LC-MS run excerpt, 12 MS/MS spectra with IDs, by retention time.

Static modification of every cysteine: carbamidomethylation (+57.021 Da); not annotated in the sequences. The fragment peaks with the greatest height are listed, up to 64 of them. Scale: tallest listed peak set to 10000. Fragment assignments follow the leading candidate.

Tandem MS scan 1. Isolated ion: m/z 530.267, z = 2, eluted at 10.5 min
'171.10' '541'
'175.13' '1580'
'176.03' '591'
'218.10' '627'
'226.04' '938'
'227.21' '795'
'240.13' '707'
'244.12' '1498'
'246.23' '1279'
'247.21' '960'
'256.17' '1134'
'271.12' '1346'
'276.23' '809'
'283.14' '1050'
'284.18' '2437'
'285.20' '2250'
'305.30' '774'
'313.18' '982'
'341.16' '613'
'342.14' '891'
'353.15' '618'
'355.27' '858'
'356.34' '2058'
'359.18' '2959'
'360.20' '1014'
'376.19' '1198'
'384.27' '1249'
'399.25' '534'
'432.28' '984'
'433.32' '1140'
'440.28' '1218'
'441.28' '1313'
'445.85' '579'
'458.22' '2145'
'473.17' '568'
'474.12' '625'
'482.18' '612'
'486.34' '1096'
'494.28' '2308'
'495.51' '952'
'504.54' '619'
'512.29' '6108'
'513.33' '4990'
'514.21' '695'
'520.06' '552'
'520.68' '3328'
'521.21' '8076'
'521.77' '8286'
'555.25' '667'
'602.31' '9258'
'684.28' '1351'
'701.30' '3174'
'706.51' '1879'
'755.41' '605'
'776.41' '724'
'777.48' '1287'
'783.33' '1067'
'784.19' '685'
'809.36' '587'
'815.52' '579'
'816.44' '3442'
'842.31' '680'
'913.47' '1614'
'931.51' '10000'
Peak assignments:
m/z 218.10: y2+
m/z 305.30: y3+
m/z 376.19: y4+
m/z 602.31: y6+
m/z 701.30: y7+
m/z 816.44: y8+
m/z 931.51: y9+
m/z 244.12: b2+
m/z 359.18: b3+
m/z 458.22: b4+
m/z 555.25: b5+
m/z 684.28: b6+
m/z 755.41: b7+
m/z 842.31: b8+
m/z 913.47: b9+
m/z 226.04: b2-H2O+
m/z 341.16: b3-H2O+
m/z 342.14: b3-NH3+
m/z 440.28: b4-H2O+
m/z 441.28: b4-NH3+
m/z 521.21: precursor-H2O++
m/z 360.20: b3+ isotope
Rank 1: KDDVPEASAK
Match probability: 99%
Matched intensity: 47%
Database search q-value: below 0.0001
Measured neutral mass: 1058.519 Da

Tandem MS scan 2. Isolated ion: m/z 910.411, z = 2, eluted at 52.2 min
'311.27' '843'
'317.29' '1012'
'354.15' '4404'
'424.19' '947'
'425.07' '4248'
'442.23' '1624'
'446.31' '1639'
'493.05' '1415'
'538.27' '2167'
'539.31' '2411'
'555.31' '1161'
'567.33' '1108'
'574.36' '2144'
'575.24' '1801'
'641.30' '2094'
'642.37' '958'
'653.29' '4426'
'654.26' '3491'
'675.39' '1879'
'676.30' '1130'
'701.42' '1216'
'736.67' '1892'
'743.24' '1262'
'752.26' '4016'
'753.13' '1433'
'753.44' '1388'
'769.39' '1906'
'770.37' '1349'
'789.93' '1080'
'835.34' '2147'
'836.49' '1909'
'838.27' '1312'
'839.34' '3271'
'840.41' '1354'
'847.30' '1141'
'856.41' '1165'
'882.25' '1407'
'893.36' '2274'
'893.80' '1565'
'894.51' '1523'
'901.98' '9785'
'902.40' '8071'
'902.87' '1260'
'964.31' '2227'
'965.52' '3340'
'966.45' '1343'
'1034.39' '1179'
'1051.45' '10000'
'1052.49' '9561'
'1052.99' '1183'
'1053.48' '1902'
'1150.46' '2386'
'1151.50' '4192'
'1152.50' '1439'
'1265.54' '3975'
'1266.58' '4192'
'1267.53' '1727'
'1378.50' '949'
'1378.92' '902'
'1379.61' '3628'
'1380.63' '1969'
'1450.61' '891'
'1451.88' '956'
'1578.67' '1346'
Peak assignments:
m/z 317.29: y3+
m/z 446.31: y4+
m/z 574.36: y5+
m/z 675.39: y6+
m/z 835.34: y7+
m/z 964.31: y8+
m/z 1051.45: y9+
m/z 1150.46: y10+
m/z 1265.54: y11+
m/z 1378.50: y12+
m/z 442.23: b4+
m/z 555.31: b5+
m/z 769.39: b7+
m/z 856.41: b8+
m/z 1034.39: y9-NH3+
m/z 354.15: b3-NH3+
m/z 424.19: b4-H2O+
m/z 425.07: b4-NH3+
m/z 538.27: b5-NH3+
m/z 653.29: b6-NH3+
m/z 752.26: b7-NH3+
m/z 839.34: b8-NH3+
m/z 902.40: precursor-NH3++
m/z 753.13: b7-NH3+ isotope
m/z 840.41: b8-NH3+ isotope
Rank 1: QNQALDVSECTQEAAR
Match probability: 99%
Matched intensity: 45%
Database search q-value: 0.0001
Measured neutral mass: 1818.807 Da

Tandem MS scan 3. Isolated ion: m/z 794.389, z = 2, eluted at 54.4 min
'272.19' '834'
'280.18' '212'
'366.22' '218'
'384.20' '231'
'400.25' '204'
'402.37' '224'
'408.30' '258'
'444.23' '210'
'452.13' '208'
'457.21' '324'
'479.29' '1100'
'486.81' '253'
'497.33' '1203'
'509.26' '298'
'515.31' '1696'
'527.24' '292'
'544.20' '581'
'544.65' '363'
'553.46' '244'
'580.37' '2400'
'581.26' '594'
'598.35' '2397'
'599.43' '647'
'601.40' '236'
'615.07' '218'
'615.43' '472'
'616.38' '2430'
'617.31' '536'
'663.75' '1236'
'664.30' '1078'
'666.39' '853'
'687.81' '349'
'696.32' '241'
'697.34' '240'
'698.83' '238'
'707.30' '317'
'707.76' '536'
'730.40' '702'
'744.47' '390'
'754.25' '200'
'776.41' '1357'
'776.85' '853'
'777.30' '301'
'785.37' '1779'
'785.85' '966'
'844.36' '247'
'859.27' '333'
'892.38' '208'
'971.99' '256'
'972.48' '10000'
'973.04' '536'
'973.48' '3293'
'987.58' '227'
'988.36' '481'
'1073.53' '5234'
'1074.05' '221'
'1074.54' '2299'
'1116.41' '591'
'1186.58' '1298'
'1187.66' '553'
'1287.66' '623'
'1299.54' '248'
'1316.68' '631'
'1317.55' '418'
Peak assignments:
m/z 272.19: y2+
m/z 400.25: y4+
m/z 457.21: y5+
m/z 544.20: y6+
m/z 615.43: y7+
m/z 744.47: y8+
m/z 972.48: y10+
m/z 486.81: y10++
m/z 1073.53: y11+
m/z 1186.58: y12+
m/z 1287.66: y13+
m/z 687.81: y14++
m/z 515.31: b6+
m/z 616.38: b7+
m/z 844.36: b9+
m/z 1316.68: b15+
m/z 527.24: y6-NH3+
m/z 384.20: b5-H2O+
m/z 497.33: b6-H2O+
m/z 598.35: b7-H2O+ or y7-NH3+
m/z 785.37: precursor-H2O++
m/z 617.31: b7+ isotope
m/z 1187.66: y12+ isotope
m/z 1317.55: b15+ isotope
Rank 1: AAASTLTPMEASGGAPR
Match probability: 99%
Matched intensity: 57%
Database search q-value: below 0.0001
Measured neutral mass: 1586.763 Da

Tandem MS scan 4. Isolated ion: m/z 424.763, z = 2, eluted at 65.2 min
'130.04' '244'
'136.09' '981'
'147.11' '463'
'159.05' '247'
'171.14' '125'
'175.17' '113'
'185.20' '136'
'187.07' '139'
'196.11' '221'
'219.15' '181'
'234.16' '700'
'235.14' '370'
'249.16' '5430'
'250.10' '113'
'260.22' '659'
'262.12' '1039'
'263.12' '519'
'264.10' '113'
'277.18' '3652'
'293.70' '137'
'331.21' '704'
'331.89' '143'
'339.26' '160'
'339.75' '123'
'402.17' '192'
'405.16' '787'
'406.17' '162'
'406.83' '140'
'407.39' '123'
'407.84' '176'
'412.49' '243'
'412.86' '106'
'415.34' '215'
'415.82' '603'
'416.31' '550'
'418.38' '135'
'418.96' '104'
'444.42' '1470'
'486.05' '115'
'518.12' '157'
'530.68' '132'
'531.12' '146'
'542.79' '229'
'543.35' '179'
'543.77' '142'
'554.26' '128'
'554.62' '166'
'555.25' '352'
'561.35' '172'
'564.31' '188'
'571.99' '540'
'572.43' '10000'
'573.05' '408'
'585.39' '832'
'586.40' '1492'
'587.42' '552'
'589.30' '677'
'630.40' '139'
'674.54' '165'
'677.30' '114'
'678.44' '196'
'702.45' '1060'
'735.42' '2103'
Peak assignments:
m/z 147.11: y1+
m/z 260.22: y2+
m/z 331.21: y3+
m/z 444.42: y4+
m/z 572.43: y5+
m/z 735.42: y6+
m/z 277.18: b2+
m/z 405.16: b3+
m/z 589.30: b5+
m/z 702.45: b6+
m/z 130.04: y1-NH3+
m/z 555.25: y5-NH3+
m/z 249.16: a2+
m/z 415.82: precursor-H2O++
m/z 136.09: immonium Y
m/z 406.17: b3+ isotope
Rank 1: LYQLAIK
Match probability: 99%
Matched intensity: 70%
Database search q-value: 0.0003
Measured neutral mass: 847.511 Da

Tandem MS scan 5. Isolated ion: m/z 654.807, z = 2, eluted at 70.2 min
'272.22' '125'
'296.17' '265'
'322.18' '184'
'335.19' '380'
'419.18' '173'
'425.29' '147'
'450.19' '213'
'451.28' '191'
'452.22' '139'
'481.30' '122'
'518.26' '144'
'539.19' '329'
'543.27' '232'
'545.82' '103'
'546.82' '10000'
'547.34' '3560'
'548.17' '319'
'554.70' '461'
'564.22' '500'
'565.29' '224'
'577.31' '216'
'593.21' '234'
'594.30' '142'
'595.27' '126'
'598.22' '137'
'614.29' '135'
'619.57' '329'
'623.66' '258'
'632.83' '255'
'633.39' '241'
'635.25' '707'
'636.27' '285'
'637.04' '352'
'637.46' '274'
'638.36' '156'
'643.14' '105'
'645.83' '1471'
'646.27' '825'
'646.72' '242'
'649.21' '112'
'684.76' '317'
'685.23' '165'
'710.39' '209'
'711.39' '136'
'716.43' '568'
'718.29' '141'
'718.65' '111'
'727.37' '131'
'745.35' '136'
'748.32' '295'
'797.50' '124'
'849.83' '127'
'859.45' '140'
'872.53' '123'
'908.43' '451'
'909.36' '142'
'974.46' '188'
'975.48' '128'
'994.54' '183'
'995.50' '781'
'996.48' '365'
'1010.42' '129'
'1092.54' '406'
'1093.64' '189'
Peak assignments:
m/z 710.39: y6+
m/z 995.50: y9+
m/z 1092.54: y10+
m/z 546.82: y10++
m/z 635.25: y5-H2O+
m/z 296.17: b3-H2O+
m/z 645.83: precursor-H2O++
m/z 996.48: y9+ isotope
m/z 1093.64: y10+ isotope
Rank 1: DTPPTSGVEFMK
Match probability: 95%
Matched intensity: 48%
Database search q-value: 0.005
Measured neutral mass: 1307.599 Da

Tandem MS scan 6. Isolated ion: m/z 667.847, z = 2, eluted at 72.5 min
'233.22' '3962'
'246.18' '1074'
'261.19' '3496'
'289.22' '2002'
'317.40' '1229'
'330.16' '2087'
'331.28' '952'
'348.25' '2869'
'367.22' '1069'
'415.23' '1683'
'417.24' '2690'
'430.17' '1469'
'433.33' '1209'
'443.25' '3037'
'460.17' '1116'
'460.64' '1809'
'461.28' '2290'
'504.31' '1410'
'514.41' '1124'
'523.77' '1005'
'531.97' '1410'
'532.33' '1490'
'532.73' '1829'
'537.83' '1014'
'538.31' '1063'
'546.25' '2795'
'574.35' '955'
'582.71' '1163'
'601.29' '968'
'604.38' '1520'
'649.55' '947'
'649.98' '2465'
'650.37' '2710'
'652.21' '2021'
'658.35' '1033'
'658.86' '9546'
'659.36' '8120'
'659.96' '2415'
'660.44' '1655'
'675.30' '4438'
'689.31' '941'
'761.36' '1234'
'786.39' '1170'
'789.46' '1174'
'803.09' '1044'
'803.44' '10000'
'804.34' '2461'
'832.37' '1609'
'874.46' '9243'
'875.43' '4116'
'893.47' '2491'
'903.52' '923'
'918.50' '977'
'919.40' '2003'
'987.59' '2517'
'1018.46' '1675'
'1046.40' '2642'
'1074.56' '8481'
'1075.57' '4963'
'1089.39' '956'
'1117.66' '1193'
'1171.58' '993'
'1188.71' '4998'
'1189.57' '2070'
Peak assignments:
m/z 289.22: y3+
m/z 417.24: y4+
m/z 546.25: y5+
m/z 675.30: y6+
m/z 803.44: y7+
m/z 874.46: y8+
m/z 987.59: y9+
m/z 1074.56: y10+
m/z 537.83: y10++
m/z 261.19: b2+
m/z 348.25: b3+
m/z 461.28: b4+
m/z 532.33: b5+
m/z 789.46: b7+
m/z 918.50: b8+
m/z 1046.40: b9+
m/z 1117.66: b10+
m/z 1188.71: b11+
m/z 658.35: y6-NH3+
m/z 786.39: y7-NH3+
m/z 330.16: b3-H2O+
m/z 443.25: b4-H2O+
m/z 514.41: b5-H2O+
m/z 1171.58: b11-NH3+
m/z 233.22: a2+
m/z 433.33: a4+
m/z 504.31: a5+
m/z 658.86: precursor-H2O++
m/z 804.34: y7+ isotope
m/z 875.43: y8+ isotope
m/z 1075.57: y10+ isotope
m/z 1189.57: b11+ isotope
Rank 1: LFSLAQEEQAAK
Match probability: 99%
Matched intensity: 66%
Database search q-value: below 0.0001
Measured neutral mass: 1333.679 Da

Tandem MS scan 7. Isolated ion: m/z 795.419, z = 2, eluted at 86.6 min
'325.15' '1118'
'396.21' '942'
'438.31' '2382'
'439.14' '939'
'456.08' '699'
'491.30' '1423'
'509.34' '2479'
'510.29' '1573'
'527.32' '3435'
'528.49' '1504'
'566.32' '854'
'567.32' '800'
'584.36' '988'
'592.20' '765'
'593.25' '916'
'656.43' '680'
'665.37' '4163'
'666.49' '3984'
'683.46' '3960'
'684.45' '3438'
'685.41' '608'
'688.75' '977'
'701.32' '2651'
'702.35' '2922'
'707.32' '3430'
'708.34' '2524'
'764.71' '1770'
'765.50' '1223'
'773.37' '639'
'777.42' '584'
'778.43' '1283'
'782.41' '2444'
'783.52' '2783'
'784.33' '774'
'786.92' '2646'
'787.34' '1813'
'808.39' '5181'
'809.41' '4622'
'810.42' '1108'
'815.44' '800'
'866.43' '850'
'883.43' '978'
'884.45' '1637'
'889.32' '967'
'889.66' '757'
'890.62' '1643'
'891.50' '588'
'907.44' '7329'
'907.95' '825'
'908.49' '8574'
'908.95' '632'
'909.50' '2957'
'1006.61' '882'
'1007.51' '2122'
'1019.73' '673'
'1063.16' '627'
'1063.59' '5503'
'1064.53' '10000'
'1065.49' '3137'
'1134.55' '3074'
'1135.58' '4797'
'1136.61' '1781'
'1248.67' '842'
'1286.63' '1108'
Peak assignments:
m/z 491.30: y5+
m/z 592.20: y6+
m/z 707.32: y7+
m/z 808.39: y8+
m/z 907.44: y9+
m/z 1006.61: y10+
m/z 1063.59: y11+
m/z 1134.55: y12+
m/z 527.32: b6+
m/z 584.36: b7+
m/z 683.46: b8+
m/z 782.41: b9+
m/z 883.43: b10+
m/z 325.15: b4-H2O+
m/z 438.31: b5-H2O+
m/z 509.34: b6-H2O+
m/z 566.32: b7-H2O+
m/z 665.37: b8-H2O+
m/z 439.14: b5-H2O+ isotope
m/z 528.49: b6+ isotope
Rank 1: AGLTLAGVVTDTDASAK
Match probability: 99%
Matched intensity: 38%
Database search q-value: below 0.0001
Measured neutral mass: 1588.823 Da

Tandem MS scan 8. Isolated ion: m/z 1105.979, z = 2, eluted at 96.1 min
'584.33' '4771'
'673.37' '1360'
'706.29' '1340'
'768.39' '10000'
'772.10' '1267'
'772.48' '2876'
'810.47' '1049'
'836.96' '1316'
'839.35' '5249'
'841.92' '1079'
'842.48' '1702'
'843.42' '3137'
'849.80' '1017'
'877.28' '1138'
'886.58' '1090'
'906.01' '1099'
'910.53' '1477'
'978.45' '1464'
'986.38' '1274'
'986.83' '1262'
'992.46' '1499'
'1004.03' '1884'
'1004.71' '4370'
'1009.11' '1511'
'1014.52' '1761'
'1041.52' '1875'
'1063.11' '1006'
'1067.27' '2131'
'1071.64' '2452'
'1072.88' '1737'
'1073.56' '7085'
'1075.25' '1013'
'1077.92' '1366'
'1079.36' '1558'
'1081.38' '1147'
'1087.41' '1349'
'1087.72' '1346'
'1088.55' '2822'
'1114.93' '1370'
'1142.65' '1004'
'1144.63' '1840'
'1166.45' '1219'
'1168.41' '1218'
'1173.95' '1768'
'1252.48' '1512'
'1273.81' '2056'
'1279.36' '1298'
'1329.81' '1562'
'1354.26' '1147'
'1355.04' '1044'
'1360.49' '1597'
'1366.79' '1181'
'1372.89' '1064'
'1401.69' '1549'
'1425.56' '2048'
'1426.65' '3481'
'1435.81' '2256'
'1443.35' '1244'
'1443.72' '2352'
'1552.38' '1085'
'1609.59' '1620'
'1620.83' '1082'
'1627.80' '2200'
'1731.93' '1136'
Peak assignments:
m/z 584.33: y5+
m/z 768.39: y7+
m/z 839.35: y8+
m/z 986.38: y9+
m/z 1073.56: y10+
m/z 1144.63: y11+
m/z 1273.81: y12+
m/z 1067.27: b10+
m/z 1443.72: b14+
m/z 1627.80: b16+
m/z 1425.56: b14-H2O+
m/z 1426.65: b14-NH3+
m/z 1609.59: b16-H2O+
m/z 910.53: a9+
Rank 1: GANDGFNDFEASFAPSPPQDK
Match probability: 90%
Matched intensity: 38%
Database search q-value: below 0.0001
Measured neutral mass: 2209.943 Da

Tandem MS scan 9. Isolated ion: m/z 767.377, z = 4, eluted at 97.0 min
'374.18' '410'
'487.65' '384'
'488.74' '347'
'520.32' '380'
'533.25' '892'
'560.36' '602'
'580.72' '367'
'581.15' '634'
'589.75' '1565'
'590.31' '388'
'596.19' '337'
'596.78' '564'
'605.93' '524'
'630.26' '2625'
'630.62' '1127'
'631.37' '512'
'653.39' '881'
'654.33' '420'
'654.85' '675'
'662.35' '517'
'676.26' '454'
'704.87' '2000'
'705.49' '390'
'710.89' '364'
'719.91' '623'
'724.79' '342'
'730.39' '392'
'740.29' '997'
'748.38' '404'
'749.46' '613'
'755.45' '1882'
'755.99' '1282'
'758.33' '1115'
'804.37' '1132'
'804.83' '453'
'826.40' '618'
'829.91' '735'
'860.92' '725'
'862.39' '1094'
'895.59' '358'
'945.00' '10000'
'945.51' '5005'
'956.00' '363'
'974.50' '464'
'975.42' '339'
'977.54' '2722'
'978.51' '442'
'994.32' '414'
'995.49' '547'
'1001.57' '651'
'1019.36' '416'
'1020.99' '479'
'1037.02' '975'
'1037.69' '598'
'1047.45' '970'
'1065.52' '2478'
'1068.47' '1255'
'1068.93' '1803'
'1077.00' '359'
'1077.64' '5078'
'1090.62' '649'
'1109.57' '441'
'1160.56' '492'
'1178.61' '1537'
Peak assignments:
m/z 704.87: y13++
m/z 740.29: y14++
m/z 804.37: y15++
m/z 860.92: y16++
m/z 630.62: y18+++
m/z 1001.57: y19++
m/z 1037.02: y20++
m/z 581.15: b6+
m/z 994.32: b10+
m/z 1065.52: b11+
m/z 533.25: b11++
m/z 1178.61: b12+
m/z 730.39: b15++
m/z 1077.64: y21-H2O++
m/z 977.54: b10-NH3+
m/z 1047.45: b11-H2O+
m/z 1160.56: b12-H2O+
m/z 978.51: b10-NH3+ isotope
Rank 1: GTTTGYDQAVALPALQAGGDESLFAENNKK
Match probability: 90%
Matched intensity: 34%
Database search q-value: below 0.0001
Measured neutral mass: 3065.479 Da

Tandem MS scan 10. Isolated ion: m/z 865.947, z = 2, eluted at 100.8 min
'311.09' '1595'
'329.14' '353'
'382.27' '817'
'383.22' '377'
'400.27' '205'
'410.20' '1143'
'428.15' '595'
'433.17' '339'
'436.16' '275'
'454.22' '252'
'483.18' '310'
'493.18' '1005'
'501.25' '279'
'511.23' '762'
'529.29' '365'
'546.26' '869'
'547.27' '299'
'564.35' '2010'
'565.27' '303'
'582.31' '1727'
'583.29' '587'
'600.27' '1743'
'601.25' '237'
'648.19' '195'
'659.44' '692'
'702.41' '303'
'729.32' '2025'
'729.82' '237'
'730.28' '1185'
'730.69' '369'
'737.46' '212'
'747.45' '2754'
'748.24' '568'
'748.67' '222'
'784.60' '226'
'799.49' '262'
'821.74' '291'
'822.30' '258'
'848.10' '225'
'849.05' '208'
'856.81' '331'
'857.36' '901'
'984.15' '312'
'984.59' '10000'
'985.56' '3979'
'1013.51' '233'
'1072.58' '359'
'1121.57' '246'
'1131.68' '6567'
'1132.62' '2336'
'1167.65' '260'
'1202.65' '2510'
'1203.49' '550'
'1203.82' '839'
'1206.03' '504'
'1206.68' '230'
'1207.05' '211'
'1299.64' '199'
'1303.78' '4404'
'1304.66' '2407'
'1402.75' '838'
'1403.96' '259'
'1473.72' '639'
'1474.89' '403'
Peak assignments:
m/z 433.17: y3+
m/z 546.26: y4+
m/z 659.44: y5+
m/z 984.59: y8+
m/z 493.18: y8++
m/z 1131.68: y9+
m/z 1202.65: y10+
m/z 1303.78: y11+
m/z 1402.75: y12+
m/z 1473.72: y13+
m/z 737.46: y13++
m/z 329.14: b3+
m/z 428.15: b4+
m/z 600.27: b6+
m/z 747.45: b7+
m/z 1072.58: b10+
m/z 311.09: b3-H2O+
m/z 410.20: b4-H2O+
m/z 511.23: b5-H2O+
m/z 582.31: b6-H2O+
m/z 729.32: b7-H2O+
m/z 1167.65: b11-H2O+
m/z 400.27: a4+
m/z 501.25: a5+
m/z 547.27: y4+ isotope
m/z 601.25: b6+ isotope
m/z 985.56: y8+ isotope
m/z 1132.62: y9+ isotope
m/z 1203.49: y10+ isotope
m/z 1304.66: y11+ isotope
m/z 1474.89: y13+ isotope
Rank 1: EQAVTAFPEVIIEER
Match probability: 99%
Matched intensity: 79%
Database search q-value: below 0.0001
Measured neutral mass: 1729.879 Da

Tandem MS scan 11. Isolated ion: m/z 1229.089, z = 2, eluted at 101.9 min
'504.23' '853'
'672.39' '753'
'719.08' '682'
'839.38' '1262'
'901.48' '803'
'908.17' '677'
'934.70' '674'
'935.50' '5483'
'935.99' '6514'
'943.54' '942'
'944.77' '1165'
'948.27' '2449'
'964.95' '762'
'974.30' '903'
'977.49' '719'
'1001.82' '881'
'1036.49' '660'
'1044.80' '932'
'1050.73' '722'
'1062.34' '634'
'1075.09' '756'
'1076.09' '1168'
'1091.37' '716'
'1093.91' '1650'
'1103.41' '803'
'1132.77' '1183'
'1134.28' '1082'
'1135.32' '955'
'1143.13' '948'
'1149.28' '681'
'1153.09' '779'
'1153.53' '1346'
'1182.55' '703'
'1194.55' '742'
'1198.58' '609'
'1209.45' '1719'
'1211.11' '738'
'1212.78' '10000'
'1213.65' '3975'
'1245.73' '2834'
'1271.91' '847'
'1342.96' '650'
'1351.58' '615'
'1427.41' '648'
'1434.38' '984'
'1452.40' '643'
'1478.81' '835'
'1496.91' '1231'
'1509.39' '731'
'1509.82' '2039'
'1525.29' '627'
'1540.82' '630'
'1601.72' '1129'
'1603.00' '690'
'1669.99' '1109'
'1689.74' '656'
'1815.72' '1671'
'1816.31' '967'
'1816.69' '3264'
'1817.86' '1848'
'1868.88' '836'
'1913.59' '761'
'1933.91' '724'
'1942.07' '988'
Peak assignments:
m/z 943.54: y9+
m/z 1044.80: y10+
m/z 1212.78: y12+
m/z 1509.82: y15+
m/z 1669.99: y16+
m/z 948.27: b8+
m/z 1132.77: b10+
m/z 1245.73: b11+
m/z 1496.91: b14-H2O+
m/z 1213.65: y12+ isotope
Rank 1: SNCTPLDCPSIPATPGEPFVLGK
Match probability: 90%
Matched intensity: 31%
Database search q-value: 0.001
Measured neutral mass: 2456.163 Da

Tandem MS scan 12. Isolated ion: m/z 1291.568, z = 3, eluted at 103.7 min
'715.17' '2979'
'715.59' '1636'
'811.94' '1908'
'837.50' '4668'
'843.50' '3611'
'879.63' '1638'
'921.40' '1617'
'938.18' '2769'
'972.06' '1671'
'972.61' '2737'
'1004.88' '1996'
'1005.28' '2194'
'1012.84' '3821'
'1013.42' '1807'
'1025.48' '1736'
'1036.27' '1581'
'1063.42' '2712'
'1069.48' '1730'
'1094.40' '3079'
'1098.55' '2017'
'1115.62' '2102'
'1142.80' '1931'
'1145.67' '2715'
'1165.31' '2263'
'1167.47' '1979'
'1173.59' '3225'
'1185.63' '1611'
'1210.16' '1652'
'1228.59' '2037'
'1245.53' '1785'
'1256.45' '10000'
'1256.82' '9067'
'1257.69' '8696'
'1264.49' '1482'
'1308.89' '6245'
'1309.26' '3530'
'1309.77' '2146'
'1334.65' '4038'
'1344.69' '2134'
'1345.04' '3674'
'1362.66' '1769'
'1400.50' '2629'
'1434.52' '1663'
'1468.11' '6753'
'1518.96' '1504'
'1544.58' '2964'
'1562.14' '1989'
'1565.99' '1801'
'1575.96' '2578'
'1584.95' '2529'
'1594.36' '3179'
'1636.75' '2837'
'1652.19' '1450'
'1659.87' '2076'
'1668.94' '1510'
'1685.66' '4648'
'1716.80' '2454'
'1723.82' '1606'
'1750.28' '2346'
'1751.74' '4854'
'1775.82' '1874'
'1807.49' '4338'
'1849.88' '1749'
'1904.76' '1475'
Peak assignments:
m/z 715.17: y5+
m/z 843.50: y7+
m/z 972.61: y8+
m/z 1334.65: y12+
m/z 811.94: y14++
m/z 1012.84: y18++
m/z 1094.40: y19++
m/z 1173.59: y21++
m/z 1308.89: y24++
m/z 1345.04: y25++
m/z 1468.11: y27++
m/z 1518.96: y28++
m/z 1751.74: y32++
m/z 837.50: b8+
m/z 1025.48: b10+
m/z 1185.63: b11+
m/z 1256.45: b12+
m/z 1685.66: b17+
m/z 1400.50: b27++
m/z 1544.58: b30++
m/z 921.40: b9-NH3+
m/z 1167.47: b11-H2O+
m/z 1652.19: b32-H2O++
m/z 1716.80: b33-H2O++
m/z 1228.59: a12+
m/z 1807.49: b34++ or y16+
Rank 1: IGLSPQQITSCAPSSGTYGCQGCQGGFTEGAYEYIK
Match probability: 90%
Matched intensity: 50%
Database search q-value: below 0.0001
Measured neutral mass: 3871.682 Da

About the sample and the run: The sample analysed here came from Prymnesium parvum. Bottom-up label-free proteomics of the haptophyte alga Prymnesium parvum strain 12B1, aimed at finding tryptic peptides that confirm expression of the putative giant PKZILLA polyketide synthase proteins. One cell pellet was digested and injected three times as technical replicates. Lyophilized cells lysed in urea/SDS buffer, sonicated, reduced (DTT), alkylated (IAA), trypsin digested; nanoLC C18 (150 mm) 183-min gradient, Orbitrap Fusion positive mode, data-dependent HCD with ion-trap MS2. Experimental condition: strain: 12B1; material: lyophilized cell pellet; extract: tryptic peptides (urea/SDS lysate). Peptides were generated by digestion with trypsin. Tandem mass spectra were obtained on Orbitrap Fusion by means of CID fragmentation. Fragment masses are of low resolution, good to about 0.5 m/z.